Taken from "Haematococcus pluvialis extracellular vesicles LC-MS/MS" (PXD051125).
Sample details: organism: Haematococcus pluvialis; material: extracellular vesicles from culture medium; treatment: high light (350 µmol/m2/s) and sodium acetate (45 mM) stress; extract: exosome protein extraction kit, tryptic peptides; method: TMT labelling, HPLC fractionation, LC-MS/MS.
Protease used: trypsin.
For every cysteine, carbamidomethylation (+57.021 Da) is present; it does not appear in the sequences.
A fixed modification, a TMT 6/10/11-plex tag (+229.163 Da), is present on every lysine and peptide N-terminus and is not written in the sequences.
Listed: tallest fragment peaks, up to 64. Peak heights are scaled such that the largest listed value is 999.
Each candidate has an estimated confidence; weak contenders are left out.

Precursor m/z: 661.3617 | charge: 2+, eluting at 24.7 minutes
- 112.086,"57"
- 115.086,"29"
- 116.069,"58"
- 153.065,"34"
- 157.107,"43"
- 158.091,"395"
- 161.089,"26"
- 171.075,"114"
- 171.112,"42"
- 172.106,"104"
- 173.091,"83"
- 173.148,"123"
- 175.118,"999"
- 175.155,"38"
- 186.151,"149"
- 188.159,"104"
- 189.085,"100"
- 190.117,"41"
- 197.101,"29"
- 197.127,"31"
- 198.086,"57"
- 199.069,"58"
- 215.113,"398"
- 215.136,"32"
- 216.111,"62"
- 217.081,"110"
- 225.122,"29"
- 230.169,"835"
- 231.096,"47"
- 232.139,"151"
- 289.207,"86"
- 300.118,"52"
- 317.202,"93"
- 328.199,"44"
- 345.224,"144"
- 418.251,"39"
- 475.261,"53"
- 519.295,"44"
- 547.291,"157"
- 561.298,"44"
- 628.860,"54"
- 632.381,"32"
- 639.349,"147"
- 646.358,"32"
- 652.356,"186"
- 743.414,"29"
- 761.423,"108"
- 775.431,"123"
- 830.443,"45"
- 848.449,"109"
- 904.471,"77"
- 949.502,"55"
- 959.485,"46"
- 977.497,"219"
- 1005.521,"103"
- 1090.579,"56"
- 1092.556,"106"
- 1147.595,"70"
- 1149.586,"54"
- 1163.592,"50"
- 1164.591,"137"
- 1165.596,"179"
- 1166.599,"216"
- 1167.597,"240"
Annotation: 112.09 immonium R-NH3 | 157.11 y1-H2O+ | 158.09 y1-NH3+ | 171.08 int TS-H2O | 171.11 int LG | 175.12 y1+ | 189.09 int TS | 199.07 int SE-H2O | 215.11 y2-NH3+ | 217.08 int SE | 230.17 whole tag | 231.10 int TE | 232.14 y2+ | 289.21 a1+ | 317.20 b1+ | 328.20 y3-NH3+ | 345.22 y3+ | 418.25 b2+ | 519.30 a3+ | 547.29 b3+ | 561.30 y5+ | 652.36 precursor-H2O++ | 743.41 b5-H2O+ | 761.42 b5+ | 775.43 y7+ | 830.44 b6-H2O+ | 848.45 b6+ | 904.47 y8+ | 949.50 a7+ | 959.49 b7-H2O+ | 977.50 b7+ | 1005.52 y9+ | 1090.58 b8+ | 1147.60 b9+
Proposed peptide: STEITSELGR
P(correct): 99%
Chemical formula: C52[13C]4H97N14[15N]O21
Monoisotopic mass: 1320.7088 Da
Intensity explained: 69%
Cleavages seen: 8 of 9
Protein: HMG (High mobility group) box (HaLaN_06072, A0A699YKW7)
Location: 3-12
Precursor neutral mass: 1320.709 Da